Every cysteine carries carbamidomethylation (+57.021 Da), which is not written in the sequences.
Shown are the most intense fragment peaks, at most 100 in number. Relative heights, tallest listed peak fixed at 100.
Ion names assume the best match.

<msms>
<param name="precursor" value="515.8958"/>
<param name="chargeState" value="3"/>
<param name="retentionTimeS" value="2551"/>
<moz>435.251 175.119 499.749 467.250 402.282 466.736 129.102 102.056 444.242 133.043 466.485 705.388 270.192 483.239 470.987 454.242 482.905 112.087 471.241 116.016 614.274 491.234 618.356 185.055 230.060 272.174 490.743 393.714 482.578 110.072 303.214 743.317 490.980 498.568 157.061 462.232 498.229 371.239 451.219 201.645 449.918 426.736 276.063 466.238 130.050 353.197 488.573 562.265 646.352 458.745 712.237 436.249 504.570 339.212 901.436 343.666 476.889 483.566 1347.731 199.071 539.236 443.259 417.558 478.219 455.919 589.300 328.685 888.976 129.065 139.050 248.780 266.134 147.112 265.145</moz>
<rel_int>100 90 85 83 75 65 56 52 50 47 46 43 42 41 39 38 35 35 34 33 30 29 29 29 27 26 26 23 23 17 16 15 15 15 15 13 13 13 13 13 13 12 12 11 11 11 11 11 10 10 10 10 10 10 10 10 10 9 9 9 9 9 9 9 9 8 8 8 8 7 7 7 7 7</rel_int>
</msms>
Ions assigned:
175.119	y1 +R
303.214	y2 +K
402.282	y3 +V
201.645	y3++
618.356	y5 +TD
705.388	y6 +S
353.197	y6++
270.192	b2 +RL
339.212	b3-H3PO4
454.242	b4-H3PO4
614.274	b5-H3PO4
743.317	b6-H3PO4
483.239	precursor-H3PO4+++
444.242	int. TDVK
102.056	imm E
112.087	imm R-NH3
133.043	imm C(cam)
Proposed peptides:
1) RLS(ph)DCESTDVKR | confident
Modifications: phosphorylation on S3; Theoretical neutral mass: 1544.6654 Da; Mass error: +0.1 ppm; Intensity explained: 35%; Cleavages seen: 6 of 11; Source protein: Probable helicase senataxin (SETX, Q7Z333); Species: Homo sapiens

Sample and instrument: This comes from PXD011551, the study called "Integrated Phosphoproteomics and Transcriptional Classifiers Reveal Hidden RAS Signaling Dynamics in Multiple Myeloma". The sample material stems from Homo sapiens. Sample details: health: multiple myeloma; strain: MM.1S; extract: phosphopeptide enrichment (Fe3+-IMAC). Digest: trypsin. Instrument: Q Exactive Plus (fragmentation by HCD).